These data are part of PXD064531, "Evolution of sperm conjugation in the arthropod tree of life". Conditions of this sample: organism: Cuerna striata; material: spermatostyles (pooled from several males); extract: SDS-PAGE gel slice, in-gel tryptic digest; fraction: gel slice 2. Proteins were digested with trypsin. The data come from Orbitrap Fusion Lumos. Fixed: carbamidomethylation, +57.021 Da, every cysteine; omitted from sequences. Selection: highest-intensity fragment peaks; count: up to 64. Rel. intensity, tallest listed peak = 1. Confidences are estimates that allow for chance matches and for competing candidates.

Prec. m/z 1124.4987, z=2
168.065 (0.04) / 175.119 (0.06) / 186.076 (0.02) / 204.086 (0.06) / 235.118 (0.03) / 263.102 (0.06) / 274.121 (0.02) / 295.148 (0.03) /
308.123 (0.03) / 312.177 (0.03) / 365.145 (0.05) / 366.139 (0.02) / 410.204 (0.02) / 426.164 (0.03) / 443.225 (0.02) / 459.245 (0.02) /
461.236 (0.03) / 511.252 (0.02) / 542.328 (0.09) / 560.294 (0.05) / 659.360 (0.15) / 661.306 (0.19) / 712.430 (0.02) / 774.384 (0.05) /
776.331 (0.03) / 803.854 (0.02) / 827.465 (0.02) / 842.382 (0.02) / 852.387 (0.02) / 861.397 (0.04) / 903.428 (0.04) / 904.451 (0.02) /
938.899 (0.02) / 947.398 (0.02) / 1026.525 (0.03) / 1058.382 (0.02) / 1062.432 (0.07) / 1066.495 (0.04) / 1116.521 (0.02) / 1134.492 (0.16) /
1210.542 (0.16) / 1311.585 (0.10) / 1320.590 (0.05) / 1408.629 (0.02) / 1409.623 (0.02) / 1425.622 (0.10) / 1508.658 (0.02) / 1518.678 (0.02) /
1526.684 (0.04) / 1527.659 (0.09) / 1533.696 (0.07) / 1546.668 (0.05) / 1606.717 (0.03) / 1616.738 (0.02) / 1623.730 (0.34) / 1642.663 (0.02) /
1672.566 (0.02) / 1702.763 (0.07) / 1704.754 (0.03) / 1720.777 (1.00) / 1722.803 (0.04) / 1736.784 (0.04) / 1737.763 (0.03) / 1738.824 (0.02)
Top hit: SGYGYPPTNTSGYEDVTFHR, probability 99%
Mods: none | Calculated monoisotopic mass: 2246.9869 Da | Precursor error: -1.8 ppm | Share of listed intensity explained: 60% | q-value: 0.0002 | Protein: Uncharacterized protein (g.35927, A0A1B6EI96) | Observed mass: 2246.983 Da | Stretches of unproven order: S1-Y3, S11-G12
Labelled peaks: 175.119 y1; 295.148 y2-NH3; 308.123 b3; 312.177 y2; 365.145 b4; 410.204 PPTN internal; 459.245 y3; 511.252 PPTNT internal; 560.294 y4; 659.360 y5; 774.384 y6; 803.854 y14-NH3(2+); 852.387 y15-NH3(2+); 903.428 y7; 1066.495 y8; 1210.542 y10; 1311.585 y11; 1425.622 y12; 1508.658 y13-H2O; 1526.684 y13; 1606.717 y14-NH3; 1623.730 y14; 1702.763 y15-H2O; 1720.777 y15